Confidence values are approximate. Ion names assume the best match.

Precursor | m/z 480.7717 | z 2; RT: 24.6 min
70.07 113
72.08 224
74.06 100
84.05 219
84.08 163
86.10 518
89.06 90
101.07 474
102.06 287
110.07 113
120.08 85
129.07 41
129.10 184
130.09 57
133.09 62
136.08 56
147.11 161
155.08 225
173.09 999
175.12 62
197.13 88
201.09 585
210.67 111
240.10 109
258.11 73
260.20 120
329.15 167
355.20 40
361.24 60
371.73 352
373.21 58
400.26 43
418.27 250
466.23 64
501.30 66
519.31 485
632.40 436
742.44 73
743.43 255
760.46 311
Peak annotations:
147.11  y1
260.20  y2
361.24  y3
418.27  y4
519.31  y5
632.40  y6
760.46  y7
201.09  b2
329.15  b3
129.10  y1-H2O
130.09  y1-NH3
400.26  y4-H2O
501.30  y5-H2O
742.44  y7-H2O
743.43  y7-NH3
371.73  y7-H2O++
173.09  a2
240.10  internal EQ-H2O
258.11  internal EQ
373.21  internal LTGT
74.06  immonium T
84.05  immonium E-H2O
84.08  immonium K-NH3
86.10  immonium L/I
101.07  immonium Q
102.06  immonium E
Shortlist:
  AEQLTGTLK | near certain, 99%
Modified residues: none; Formula: C41H73N11O15; Calculated mass: 959.5288 Da; Backbone bonds with an ion: 7 of 8; From protein: ABC-type transporter, periplasmic component: PAAT family (H16_A0472, Q0KEE9); Termini: one end was not made by the enzyme

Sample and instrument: Organism(s): Cupriavidus necator H16. Recorded for this sample: strain: H16 (DSM 428); genome: GCA_000009285.2; material: whole cells; setting: chemostat steady state; medium: minimal medium, ammonium limitation (fructose carbon source); dilution rate: 0.20 per hour. Digestion of the proteins employed trypsin. The peptide ions were fragmented by HCD; the mass spectrometer was Q Exactive HF.